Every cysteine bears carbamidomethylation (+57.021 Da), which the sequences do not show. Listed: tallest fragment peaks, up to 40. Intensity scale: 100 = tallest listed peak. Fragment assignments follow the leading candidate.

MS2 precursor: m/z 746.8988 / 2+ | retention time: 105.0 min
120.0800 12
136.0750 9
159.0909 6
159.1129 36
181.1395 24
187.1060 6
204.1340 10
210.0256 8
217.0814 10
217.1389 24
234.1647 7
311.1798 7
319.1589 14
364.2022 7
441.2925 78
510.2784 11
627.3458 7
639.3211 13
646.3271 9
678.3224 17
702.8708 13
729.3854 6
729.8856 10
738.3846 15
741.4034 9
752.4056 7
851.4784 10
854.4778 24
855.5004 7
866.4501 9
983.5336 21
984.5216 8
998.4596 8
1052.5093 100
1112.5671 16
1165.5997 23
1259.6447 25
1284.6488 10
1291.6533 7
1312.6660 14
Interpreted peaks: {"imm F": 120.0800, "y1": 181.1395, "b2-NH3": 217.1389, "b2": 234.1647, "y2-NH3": 311.1798, "b3-NH3": 364.2022, "y3": 441.2925, "b4": 510.2784, "b5": 639.3211, "y11-NH3++": 702.8708, "precursor-NH3++": 738.3846, "y6": 741.4034, "b6": 752.4056, "y7": 854.4778, "b7": 866.4501, "y8": 983.5336, "b9": 1052.5093, "y9": 1112.5671, "b10": 1165.5997, "y10": 1259.6447, "b11": 1312.6660}
Proposed sequence: AR[Label:13C(6)]FEELNADLFR[Label:13C(6)] - 99%
PTMs: a heavy SILAC label on R2 and a heavy SILAC label on R12
Theoretical neutral mass: 1491.7873 Da
Mass error: -2.8 ppm
Share of listed intensity explained: 70%
Cleavages seen: 9 of 11
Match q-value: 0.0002
Measured neutral mass: 1491.783 Da

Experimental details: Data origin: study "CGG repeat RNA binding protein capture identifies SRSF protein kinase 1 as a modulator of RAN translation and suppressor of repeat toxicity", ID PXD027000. Source species: Homo sapiens. Sample details: strain: HEK293T; material: cells; extract: FLAG pull-down of PP7-tagged RNA. Enzyme used for proteolysis: trypsin. The instrument in this experiment was Orbitrap Fusion; ions were fragmented by HCD.